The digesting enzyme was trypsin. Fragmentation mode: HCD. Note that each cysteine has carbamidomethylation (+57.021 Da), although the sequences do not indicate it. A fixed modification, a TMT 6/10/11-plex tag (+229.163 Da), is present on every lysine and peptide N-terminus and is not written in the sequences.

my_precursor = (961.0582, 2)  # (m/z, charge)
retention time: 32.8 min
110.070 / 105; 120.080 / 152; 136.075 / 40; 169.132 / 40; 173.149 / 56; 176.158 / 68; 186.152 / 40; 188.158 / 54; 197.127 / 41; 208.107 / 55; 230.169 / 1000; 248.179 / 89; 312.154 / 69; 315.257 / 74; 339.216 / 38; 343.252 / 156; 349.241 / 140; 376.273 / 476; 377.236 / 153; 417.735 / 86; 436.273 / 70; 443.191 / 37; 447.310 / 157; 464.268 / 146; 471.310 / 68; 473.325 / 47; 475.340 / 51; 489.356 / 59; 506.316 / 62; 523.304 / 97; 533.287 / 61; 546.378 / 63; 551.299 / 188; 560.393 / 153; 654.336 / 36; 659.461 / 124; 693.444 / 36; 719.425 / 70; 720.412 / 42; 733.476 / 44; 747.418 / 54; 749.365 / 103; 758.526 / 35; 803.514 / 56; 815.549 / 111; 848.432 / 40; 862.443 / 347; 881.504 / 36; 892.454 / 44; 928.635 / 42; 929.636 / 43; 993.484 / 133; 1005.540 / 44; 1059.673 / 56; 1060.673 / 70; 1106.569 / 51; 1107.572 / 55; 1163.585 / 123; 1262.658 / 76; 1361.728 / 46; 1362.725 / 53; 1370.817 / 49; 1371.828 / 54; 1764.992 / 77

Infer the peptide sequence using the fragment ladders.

The precursor ion at m/z 961.0582 carries charge 2+, so its neutral mass is 1920.102 Da.

The y ions, taken from the C-terminus, build up from water plus a proton (19.018):
y1 376.273: +357.255 = K(+229.16)
y2 447.310: +71.037 = A
y3 560.393: +113.083 = L/I
y4 659.461: +99.068 = V
y5 758.526: +99.065 = V
y6 815.549: +57.023 = G
y7 928.635: +113.086 = L/I
y8 1059.673: +131.038 = M
y? 1370.817: +311.144 = a stretch of undetermined residues
Last y ion to whole peptide (MH+): 550.29 = a stretch of undetermined residues

b ladder from the N-terminus, baseline proton = 1.007:
b1 377.236: +376.229 = F with the terminal +229.16
b2 464.268: +87.032 = S
b3 551.299: +87.031 = S
b5 747.418: +196.119 = tentatively P + V, order unknown
b6 862.443: +115.025 = D
b7 993.484: +131.041 = M
b8 1106.569: +113.085 = L/I
b9 1163.585: +57.016 = G
b10 1262.658: +99.073 = V
b11 1361.728: +99.070 = V
From the end of the b ladder to the whole peptide (MH+, less water): 541.37 = a stretch of undetermined residues

What the steps support is FSS{196.119}DMLGVVLAK; they leave the rest open. Mass does not tell L from I, so L stands for either.

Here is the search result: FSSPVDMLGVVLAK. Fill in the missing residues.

PV accounts for the 196.119 gap (calc. 196.121).
The peptide's calculated mass is 1920.116 Da.

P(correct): 0.99
Fragment ions:
* 376.273 = y1
* 447.310 = y2
* 560.393 = y3
* 659.461 = y4
* 758.526 = y5
* 815.549 = y6
* 928.635 = y7
* 1059.673 = y8
* 1370.817 = y11
* 377.236 = b1
* 464.268 = b2
* 551.299 = b3
* 747.418 = b5
* 862.443 = b6
* 993.484 = b7
* 1106.569 = b8
* 1163.585 = b9
* 1262.658 = b10
* 1361.728 = b11
* 533.287 = b3-H2O
* 349.241 = a1
* 436.273 = a2
* 523.304 = a3
* 719.425 = a5
* 169.132 = internal PV-CO
* 197.127 = internal PV
* 312.154 = internal PVD
* 443.191 = internal PVDM
* 120.080 = immonium F
* 230.169 = intact tag
* 929.636 = y7 13C
* 1060.673 = y8 13C
* 1107.572 = b8 13C
* 1362.725 = b11 13C
* 1371.828 = y11 13C